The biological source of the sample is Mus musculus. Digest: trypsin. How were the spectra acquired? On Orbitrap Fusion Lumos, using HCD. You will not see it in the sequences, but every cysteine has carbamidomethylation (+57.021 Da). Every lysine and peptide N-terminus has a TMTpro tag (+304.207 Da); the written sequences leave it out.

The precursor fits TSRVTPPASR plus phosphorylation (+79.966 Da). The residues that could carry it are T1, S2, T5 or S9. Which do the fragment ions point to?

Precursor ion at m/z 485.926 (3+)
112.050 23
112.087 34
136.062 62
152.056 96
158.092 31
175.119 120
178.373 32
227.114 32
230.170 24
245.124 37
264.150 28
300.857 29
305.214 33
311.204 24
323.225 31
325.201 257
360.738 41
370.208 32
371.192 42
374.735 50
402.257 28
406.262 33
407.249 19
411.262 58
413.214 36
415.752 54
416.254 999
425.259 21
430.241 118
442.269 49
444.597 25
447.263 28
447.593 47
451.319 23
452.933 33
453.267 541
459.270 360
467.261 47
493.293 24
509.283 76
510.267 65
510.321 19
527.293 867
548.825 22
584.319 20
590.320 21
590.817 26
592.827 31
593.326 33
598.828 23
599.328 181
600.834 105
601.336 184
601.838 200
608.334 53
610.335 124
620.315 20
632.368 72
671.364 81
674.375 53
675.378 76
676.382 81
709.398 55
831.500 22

The site is T5, and the peptide is written TSRVT(ph)PPASR. Fits T5, not S2: b3++ at 325.201, b4++ at 374.735 and b2+ at 493.293. T5 accounts for b3++ at 325.201, b4++ at 374.735 and b1+ at 406.262, which T1 cannot do. T5, not S9, is consistent with y5++ at 264.150, y4+ at 430.241 and y5+ at 527.293.

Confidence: 99%
Peak identities:
- imm R-NH3, 112.09
- y1-NH3+, 158.09
- y1+, 175.12
- y2-NH3+, 245.12
- y5++, 264.15
- whole tag, 305.21
- b3++, 325.20
- b4++, 374.74
- b1+, 406.26
- y4-NH3+, 413.21
- b5-H3PO4++, 416.25
- y4+, 430.24
- p-H3PO4+++, 453.27
- b2+, 493.29
- y5-H2O+, 509.28
- y5-NH3+, 510.27
- y5+, 527.29
- b8-H3PO4++, 548.83
- y6-H3PO4+, 610.34
- b3-NH3+, 632.37
- y7-H3PO4+, 709.40
- b5-H3PO4+, 831.50